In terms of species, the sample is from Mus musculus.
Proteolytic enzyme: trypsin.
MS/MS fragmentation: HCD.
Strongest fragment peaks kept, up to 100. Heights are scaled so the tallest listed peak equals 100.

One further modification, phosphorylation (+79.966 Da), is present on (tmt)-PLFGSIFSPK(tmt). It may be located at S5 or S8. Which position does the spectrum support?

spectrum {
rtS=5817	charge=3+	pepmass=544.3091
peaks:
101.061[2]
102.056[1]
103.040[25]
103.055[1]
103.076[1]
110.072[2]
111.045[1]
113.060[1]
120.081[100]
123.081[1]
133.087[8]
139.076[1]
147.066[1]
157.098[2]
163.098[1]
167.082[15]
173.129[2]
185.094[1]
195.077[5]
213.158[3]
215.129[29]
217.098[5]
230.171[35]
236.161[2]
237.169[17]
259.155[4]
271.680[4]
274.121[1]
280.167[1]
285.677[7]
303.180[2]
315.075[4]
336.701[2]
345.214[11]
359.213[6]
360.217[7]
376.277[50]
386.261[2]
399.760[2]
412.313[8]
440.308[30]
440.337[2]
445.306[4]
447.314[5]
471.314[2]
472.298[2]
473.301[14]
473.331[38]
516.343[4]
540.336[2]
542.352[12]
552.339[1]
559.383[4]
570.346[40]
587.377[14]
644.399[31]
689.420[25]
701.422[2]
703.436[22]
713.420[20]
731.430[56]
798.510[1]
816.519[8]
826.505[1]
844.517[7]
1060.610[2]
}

What is seen for b5 at 731.430 and b6 at 844.517 fits S8 and does not fit S5. Localized to S8: (tmt)-PLFGSIFS(ph)PK(tmt).

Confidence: 99%
Marked peaks: [(376.28, "y1"), (473.33, "y2"), (237.17, "y2++"), (440.31, "b2"), (587.38, "b3"), (644.40, "b4"), (731.43, "b5"), (844.52, "b6"), (542.35, "y3-H3PO4"), (271.68, "y3-H3PO4++"), (689.42, "y4-H3PO4"), (345.21, "y4-H3PO4++"), (713.42, "b5-H2O"), (826.51, "b6-H2O"), (1060.61, "b8-H3PO4"), (412.31, "a2"), (559.38, "a3"), (703.44, "a5"), (816.52, "a6"), (315.08, "FS(ph) internal"), (120.08, "F immonium"), (230.17, "tag ion")]